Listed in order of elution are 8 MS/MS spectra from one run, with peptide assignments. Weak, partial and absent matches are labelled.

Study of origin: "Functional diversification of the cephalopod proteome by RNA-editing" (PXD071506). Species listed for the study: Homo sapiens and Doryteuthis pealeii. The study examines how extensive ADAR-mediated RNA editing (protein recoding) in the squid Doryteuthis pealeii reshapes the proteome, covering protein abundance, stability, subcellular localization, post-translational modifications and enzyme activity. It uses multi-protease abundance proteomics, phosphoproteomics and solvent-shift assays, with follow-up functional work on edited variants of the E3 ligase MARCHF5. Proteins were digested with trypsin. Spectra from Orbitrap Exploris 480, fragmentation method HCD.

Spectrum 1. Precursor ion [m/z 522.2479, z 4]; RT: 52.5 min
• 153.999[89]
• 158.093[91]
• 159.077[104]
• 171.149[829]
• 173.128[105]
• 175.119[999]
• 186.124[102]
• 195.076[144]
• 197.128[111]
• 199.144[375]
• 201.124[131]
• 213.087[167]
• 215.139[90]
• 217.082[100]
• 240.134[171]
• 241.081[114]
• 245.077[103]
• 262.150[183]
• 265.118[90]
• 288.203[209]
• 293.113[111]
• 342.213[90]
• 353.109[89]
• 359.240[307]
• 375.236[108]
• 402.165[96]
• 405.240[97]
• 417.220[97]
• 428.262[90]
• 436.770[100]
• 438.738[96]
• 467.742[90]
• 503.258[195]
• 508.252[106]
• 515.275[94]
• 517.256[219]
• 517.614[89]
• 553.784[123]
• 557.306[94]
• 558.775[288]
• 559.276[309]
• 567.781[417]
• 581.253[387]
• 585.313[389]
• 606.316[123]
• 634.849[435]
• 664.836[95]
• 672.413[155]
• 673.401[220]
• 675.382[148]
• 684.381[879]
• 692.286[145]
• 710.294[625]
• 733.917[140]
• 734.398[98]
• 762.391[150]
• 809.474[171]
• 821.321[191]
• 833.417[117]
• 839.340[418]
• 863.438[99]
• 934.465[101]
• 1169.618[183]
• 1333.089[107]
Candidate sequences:
- RQGKYEAAETLEEC[Cysteinyl]ALR (0.90)
Mass error: +0.3 ppm
Matched intensity: 40%
Bonds covered: 10 of 16
From protein: Kinesin light chain (P46825)
Neutral mass: 2084.962 Da
Residues the ladder does not order: R1-E6, A8-E9
Fragment matches: y1-NH3 = 158.093, y1 = 175.119, y2 = 288.203, y3-NH3 = 342.213, y3 = 359.240, b7(2+) = 417.220, b9-H2O(2+) = 508.252, b9(2+) = 517.256, b10-H2O(2+) = 558.775, b10-H2O(2+) isotope = 559.276, b10(2+) = 567.781, y4 = 581.253, y5-H2O = 692.286, y5 = 710.294, a6 = 734.398, b6 = 762.391, y6-H2O = 821.321, y6 = 839.340

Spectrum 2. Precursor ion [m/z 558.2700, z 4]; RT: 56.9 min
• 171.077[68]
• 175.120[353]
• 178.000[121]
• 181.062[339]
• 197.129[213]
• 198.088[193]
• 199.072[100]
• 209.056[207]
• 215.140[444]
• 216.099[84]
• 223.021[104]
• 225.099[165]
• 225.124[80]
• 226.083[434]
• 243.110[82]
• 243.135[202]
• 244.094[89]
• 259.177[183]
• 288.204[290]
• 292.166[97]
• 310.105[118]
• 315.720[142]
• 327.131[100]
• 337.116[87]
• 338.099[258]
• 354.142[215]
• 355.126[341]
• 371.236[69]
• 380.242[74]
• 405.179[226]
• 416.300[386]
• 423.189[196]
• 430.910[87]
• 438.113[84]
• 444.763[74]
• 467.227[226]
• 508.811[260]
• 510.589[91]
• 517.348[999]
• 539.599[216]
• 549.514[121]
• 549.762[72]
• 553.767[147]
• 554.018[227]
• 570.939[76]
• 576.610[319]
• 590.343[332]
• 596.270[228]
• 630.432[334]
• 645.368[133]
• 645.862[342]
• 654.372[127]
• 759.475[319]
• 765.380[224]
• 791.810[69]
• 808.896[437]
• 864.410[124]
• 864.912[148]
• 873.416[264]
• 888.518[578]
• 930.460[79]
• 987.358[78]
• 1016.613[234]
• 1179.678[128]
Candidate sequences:
- QNELESC[Cysteinyl]QYKEEITKLR (0.90)
Mass error: +4.6 ppm
Matched intensity: 78%
Bonds covered: 14 of 16
Neutral mass: 2229.051 Da
Residues the ladder does not order: Q1-N2, E3-L4
Fragment matches: y1 = 175.120, int IT-H2O = 197.129, int IT = 215.140, int NE-CO = 216.099, b2-H2O = 225.099, int EL-H2O = 225.124, b2-NH3 = 226.083, b2 = 243.110, int EL = 243.135, int NE = 244.094, y4(2+) = 259.177, y2 = 288.204, int YK = 292.166, y5(2+) = 315.720, b3-H2O = 354.142, b3-NH3 = 355.126, y6-H2O(2+) = 371.236, y6(2+) = 380.242, y3 = 416.300, int SC[Cysteinyl]Q = 438.113, y7(2+) = 444.763, b4-H2O = 467.227, y8(2+) = 508.811, y11(3+) = 510.589, y4 = 517.348, y12(3+) = 539.599, prec-H2O(4+) = 553.767, prec-NH3(4+) = 554.018, y9(2+) = 590.343, b5-H2O = 596.270, y5 = 630.432, y10-H2O(2+) = 645.368, y10-NH3(2+) = 645.862, y10(2+) = 654.372, y6 = 759.475, y11(2+) = 765.380, b12-H2O(2+) = 791.810, y12(2+) = 808.896, y13-H2O(2+) = 864.410, y13-NH3(2+) = 864.912, y13(2+) = 873.416, y7 = 888.518, y8 = 1016.613, y9 = 1179.678

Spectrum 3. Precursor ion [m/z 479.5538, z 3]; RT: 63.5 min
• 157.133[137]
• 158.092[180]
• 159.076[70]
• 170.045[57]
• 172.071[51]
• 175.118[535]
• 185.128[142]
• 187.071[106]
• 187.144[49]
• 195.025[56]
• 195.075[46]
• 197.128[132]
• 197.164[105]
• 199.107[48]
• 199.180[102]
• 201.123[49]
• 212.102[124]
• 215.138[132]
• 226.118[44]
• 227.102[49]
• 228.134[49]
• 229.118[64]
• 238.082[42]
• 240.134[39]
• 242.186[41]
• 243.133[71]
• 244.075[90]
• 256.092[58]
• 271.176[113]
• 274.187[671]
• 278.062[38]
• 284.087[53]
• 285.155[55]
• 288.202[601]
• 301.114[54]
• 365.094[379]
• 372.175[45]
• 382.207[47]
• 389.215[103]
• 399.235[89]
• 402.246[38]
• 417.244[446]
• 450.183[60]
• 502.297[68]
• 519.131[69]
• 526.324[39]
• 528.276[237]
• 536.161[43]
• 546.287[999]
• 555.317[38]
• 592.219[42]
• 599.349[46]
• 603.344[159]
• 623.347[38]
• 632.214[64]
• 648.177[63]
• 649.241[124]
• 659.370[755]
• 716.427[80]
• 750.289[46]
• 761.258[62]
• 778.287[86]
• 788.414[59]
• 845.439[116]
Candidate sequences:
- C[Cysteinyl]AAINGELEELR (0.85)
Mass error: -2.8 ppm
Matched intensity: 68%
Bonds covered: 8 of 11
Neutral mass: 1435.640 Da
Residues the ladder does not order: C1-A3, I4-N5
Fragment matches: int AI-CO = 157.133, y1-NH3 = 158.092, int GE-CO = 159.076, int NG = 172.071, y1 = 175.118, int AI = 185.128, int GE = 187.071, a1 = 195.025, int EL-CO = 215.138, int IN = 228.134, int EL = 243.133, y2-NH3 = 271.176, int ING = 285.155, y2 = 288.202, int NGE = 301.114, b3 = 365.094, int ELE = 372.175, y3-H2O = 399.235, y3 = 417.244, y4-H2O = 528.276, y4 = 546.287, b5 = 592.219, b6-NH3 = 632.214, b6 = 649.241, y5 = 659.370, a7 = 750.289, b7-NH3 = 761.258, b7 = 778.287, y6 = 788.414, y7 = 845.439

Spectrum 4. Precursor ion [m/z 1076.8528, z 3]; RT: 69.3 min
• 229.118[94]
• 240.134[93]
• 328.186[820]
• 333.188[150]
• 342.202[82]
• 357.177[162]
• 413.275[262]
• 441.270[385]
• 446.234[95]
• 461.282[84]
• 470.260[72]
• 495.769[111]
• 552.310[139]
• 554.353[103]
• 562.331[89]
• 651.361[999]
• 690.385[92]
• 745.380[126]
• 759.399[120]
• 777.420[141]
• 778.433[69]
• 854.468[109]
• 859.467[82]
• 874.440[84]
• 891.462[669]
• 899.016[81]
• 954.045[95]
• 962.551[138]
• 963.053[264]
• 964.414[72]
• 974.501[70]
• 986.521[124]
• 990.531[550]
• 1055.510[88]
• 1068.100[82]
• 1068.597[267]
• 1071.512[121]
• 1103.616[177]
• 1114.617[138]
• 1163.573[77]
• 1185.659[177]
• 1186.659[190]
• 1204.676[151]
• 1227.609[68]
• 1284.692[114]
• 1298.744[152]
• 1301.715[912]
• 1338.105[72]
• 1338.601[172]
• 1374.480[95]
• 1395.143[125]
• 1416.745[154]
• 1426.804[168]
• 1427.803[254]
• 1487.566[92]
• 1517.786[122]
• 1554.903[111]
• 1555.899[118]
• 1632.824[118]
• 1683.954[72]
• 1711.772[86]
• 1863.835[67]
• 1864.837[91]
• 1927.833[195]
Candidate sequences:
- LVDIIC[Cysteinyl]EKM[Oxidation]SESLDTDPTLVNSQTKGTR (0.80)
Neutral mass: 3227.537 Da
Fragment matches: int DI = 229.118, b3 = 328.186, y3 = 333.188, int DII = 342.202, a4 = 413.275, b4 = 441.270, y8(2+) = 446.234, y4 = 461.282, y9(2+) = 495.769, y10(2+) = 552.310, b5 = 554.353, y5 = 562.331, y12(2+) = 651.361, y6 = 690.385, y14(2+) = 759.399, y7 = 777.420, y8-NH3 = 874.440, y8 = 891.462, b16(2+) = 964.414, y9 = 990.531, y10 = 1103.616, y11-H2O = 1186.659, y12-NH3 = 1284.692, y12 = 1301.715, y23(2+) = 1338.105, y23(2+) isotope = 1338.601, y13 = 1416.745, y14 = 1517.786, y15 = 1632.824, b16-CH4SO = 1863.835, b16-CH4SO isotope = 1864.837, b16 = 1927.833

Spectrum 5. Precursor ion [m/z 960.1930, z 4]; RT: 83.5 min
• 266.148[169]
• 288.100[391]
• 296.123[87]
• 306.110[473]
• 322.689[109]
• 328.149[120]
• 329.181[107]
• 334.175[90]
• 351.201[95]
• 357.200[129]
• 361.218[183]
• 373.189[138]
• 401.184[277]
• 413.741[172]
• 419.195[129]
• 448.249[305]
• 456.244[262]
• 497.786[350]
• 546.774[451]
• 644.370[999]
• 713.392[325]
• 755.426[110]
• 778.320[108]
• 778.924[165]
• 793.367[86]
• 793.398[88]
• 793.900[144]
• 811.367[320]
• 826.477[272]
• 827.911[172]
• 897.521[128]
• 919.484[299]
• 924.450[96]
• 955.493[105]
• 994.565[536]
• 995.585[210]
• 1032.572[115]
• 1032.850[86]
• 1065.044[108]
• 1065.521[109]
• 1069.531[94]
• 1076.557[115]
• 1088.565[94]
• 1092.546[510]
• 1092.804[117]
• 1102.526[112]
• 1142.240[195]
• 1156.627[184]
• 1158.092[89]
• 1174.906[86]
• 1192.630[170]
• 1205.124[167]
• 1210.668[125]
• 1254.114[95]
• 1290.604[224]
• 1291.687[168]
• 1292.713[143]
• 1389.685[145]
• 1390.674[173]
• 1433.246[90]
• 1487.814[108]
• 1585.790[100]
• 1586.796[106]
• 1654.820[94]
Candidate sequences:
- AM[Oxidation]SLQC[Carbamidomethyl]APTEKPLSDTIKS[Phospho]PVVS[Phospho]EPAIS[Phospho]PVSSVR (0.65)
- AM[Oxidation]SLQC[Carbamidomethyl]APTEKPLS[Phospho]DTIKSPVVS[Phospho]EPAIS[Phospho]PVSSVR (0.15)
- AM[Oxidation]SLQC[Carbamidomethyl]APTEKPLSDT[Phospho]IKSPVVS[Phospho]EPAIS[Phospho]PVSSVR (0.05)
Positional isomers that this scan does not fully resolve.
From protein: Neurofilament protein (NF220, Q25388)
Neutral mass: 3836.743 Da
Fragment matches, taking the likeliest candidate: b3-H2O = 288.100, b3 = 306.110, y6(2+) = 322.689, int PTE = 328.149, int SLQ = 329.181, y7-H3PO4(2+) = 357.200, y3 = 361.218, b4-H2O = 401.184, y8-H3PO4(2+) = 413.741, b4 = 419.195, y4 = 448.249, int PTEK = 456.244, y10-H3PO4(2+) = 497.786, y10(2+) = 546.774, y6 = 644.370, y7-H3PO4 = 713.392, b7 = 778.320, y15-H3PO4(2+) = 793.398, y15-H3PO4(2+) isotope = 793.900, y7 = 811.367, y8-H3PO4 = 826.477, y8 = 924.450, y10-H3PO4 = 994.565, y10 = 1092.546, y23-H3PO4(2+) = 1254.114, y12-H3PO4 = 1290.604, y13-H3PO4 = 1389.685, y15-H3PO4 = 1585.790, y15-H3PO4 isotope = 1586.796

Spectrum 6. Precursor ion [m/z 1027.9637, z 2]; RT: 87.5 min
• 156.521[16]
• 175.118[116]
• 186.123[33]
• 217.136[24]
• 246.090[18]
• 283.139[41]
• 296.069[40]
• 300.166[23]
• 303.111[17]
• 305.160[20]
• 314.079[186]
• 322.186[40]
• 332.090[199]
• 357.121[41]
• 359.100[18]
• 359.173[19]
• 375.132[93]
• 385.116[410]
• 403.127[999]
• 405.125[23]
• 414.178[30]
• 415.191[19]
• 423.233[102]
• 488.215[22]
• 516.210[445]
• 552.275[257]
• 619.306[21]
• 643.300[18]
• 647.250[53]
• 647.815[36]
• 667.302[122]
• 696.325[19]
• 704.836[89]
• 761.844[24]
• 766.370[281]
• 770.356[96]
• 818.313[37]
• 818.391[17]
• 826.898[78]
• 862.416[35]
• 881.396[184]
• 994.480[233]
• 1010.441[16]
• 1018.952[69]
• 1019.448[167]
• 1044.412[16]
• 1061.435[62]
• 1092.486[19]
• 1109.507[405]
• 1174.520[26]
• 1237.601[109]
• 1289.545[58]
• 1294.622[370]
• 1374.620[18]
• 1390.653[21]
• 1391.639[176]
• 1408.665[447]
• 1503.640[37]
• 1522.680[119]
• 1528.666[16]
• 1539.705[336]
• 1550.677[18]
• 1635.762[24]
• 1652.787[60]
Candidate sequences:
- C[Pyro-carbamidomethyl]STALMNGKDLDVDETFR (0.70)
Neutral mass: 2053.913 Da
Fragment matches: y1 = 175.118, int GK = 186.123, int MN = 246.090, int NGK = 300.166, int MNG = 303.111, y2-NH3 = 305.160, b3-H2O = 314.079, y2 = 322.186, b3 = 332.090, int LMN = 359.173, a4 = 375.132, b4-H2O = 385.116, b4 = 403.127, int NGKD = 415.191, y3 = 423.233, a5 = 488.215, b5 = 516.210, y4 = 552.275, y10(2+) = 619.306, b6 = 647.250, y11(2+) = 647.815, y5 = 667.302, y12-NH3(2+) = 696.325, y12(2+) = 704.836, y13-NH3(2+) = 761.844, y6 = 766.370, y13(2+) = 770.356, b8 = 818.313, y14-NH3(2+) = 818.391, y14(2+) = 826.898, y15(2+) = 862.416, y7 = 881.396, y8 = 994.480, prec-H2O(2+) = 1018.952, prec-NH3(2+) = 1019.448, b10-NH3 = 1044.412, b10 = 1061.435, y9-NH3 = 1092.486, y9 = 1109.507, b11 = 1174.520, y10 = 1237.601, b12 = 1289.545, y11 = 1294.622, y12-H2O = 1390.653, y12-NH3 = 1391.639, y12 = 1408.665, b14 = 1503.640, y13-NH3 = 1522.680, y13 = 1539.705, y14-NH3 = 1635.762, y14 = 1652.787

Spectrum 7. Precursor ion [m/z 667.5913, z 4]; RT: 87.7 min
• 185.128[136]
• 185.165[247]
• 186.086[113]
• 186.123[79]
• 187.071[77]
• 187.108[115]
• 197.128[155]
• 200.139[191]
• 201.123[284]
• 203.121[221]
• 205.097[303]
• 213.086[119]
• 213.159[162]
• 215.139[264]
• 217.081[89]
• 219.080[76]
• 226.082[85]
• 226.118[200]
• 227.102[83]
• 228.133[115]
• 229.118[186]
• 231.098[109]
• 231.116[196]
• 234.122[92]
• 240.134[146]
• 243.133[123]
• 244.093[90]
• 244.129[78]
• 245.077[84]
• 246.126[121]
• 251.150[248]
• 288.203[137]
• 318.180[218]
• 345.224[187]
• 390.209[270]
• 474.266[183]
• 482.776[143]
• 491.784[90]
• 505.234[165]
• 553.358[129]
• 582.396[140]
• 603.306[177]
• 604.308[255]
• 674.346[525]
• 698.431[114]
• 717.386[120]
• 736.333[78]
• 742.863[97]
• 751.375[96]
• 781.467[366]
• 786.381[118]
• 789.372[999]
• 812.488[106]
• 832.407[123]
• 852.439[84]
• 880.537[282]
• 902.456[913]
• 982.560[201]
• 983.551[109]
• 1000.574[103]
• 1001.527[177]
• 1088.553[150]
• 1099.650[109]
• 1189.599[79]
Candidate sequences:
- GFLVMVEC[Cysteinyl]KAYAENIVIDKLHR (0.30)
Neutral mass: 2666.336 Da
Fragment matches: b2 = 205.097, b3 = 318.180, y4 = 553.358, y6 = 781.467, y7 = 880.537

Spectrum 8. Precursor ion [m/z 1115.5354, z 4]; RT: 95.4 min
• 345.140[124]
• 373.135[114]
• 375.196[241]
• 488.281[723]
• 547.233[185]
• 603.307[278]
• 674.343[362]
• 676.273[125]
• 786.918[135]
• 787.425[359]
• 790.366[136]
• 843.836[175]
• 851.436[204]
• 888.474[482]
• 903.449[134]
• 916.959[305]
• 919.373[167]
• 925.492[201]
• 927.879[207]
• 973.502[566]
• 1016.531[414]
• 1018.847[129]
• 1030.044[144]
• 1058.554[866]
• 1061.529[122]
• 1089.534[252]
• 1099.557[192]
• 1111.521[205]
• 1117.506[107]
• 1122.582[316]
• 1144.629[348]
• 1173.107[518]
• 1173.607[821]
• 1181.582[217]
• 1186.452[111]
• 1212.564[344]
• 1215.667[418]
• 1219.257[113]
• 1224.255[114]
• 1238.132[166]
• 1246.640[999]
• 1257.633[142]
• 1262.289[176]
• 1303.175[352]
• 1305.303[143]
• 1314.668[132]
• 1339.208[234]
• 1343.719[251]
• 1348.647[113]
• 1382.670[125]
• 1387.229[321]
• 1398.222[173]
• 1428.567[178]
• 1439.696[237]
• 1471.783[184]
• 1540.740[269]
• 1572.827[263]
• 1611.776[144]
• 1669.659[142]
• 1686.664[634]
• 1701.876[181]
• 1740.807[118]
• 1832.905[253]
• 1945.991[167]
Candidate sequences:
- TTTNEELEDMLESGNPAIFTQGIIMETQQAKQTLADIEAR, carrying a sodium ion in place of a proton (+21.982 Da) at an undetermined site (0.90)
From protein: Syntaxin (O46345)
Neutral mass: 4458.112 Da
Fragment matches: int TNE = 345.140, int NEE = 373.135, y3 = 375.196, y4 = 488.281, b5 = 547.233, y5 = 603.307, y6 = 674.343, b6 = 676.273, y14(2+) = 786.918, y7 = 787.425, y15(2+) = 851.436, y8 = 888.474, y16(2+) = 916.959, y17(2+) = 973.502, y9 = 1016.531, y18(2+) = 1030.044, y19(2+) = 1058.554, y20(2+) = 1122.582, y10 = 1144.629, y21(2+) = 1173.107, y21(2+) isotope = 1173.607, b10 = 1186.452, y11 = 1215.667, y33(3+) = 1224.255, y22-NH3(2+) = 1238.132, y22(2+) = 1246.640, y23(2+) = 1303.175, y12 = 1343.719, y25(2+) = 1387.229, b12 = 1428.567, y13 = 1471.783, y14 = 1572.827, b15-NH3 = 1669.659, b15 = 1686.664, y15 = 1701.876, y16 = 1832.905, y17 = 1945.991